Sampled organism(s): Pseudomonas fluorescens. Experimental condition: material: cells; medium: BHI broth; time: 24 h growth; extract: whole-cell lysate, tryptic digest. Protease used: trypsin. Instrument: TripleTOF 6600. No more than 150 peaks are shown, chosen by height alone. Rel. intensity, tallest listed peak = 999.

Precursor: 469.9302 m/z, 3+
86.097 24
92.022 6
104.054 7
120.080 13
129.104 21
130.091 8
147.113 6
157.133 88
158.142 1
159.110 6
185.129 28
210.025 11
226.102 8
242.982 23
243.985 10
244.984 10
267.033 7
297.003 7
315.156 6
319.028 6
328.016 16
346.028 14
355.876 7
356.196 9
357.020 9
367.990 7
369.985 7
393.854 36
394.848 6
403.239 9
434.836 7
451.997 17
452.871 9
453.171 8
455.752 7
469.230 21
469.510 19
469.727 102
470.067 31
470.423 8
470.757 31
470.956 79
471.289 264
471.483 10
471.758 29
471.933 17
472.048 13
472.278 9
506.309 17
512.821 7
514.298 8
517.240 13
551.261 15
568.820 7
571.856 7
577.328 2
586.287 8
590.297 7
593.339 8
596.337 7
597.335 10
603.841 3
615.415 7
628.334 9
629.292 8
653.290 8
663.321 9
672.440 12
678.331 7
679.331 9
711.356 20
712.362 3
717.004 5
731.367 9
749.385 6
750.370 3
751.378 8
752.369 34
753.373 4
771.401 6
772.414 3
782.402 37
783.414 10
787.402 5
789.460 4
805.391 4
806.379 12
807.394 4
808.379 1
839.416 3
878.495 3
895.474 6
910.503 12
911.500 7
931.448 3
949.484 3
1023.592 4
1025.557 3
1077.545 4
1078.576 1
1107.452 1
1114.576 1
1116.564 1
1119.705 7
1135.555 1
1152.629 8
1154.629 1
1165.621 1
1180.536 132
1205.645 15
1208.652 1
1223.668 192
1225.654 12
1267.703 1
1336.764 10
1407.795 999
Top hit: ALAEIKADGTYKK [fairly confident, 90%]
Theoretical neutral mass: 1406.7769 Da
Precursor mass error: -5.8 ppm
Share of listed intensity explained: 50%
Backbone bonds with an ion: 8 of 12
Precursor neutral mass: 1406.769 Da
Stretches of unproven order: A7-D8, G9-K12
Explained peaks: imm L/I = 86.097; y1-H2O+ = 129.104; y1+ = 147.113; a2+ = 157.133; b2+ = 185.129; y8++ = 455.752; y5+ = 596.337; y7+ = 782.402; y8+ = 910.503; y8+ isotope = 911.500; y9+ = 1023.592; b11-NH3+ = 1116.564; y10+ = 1152.629; y11+ = 1223.668; y12+ = 1336.764; p+ = 1407.795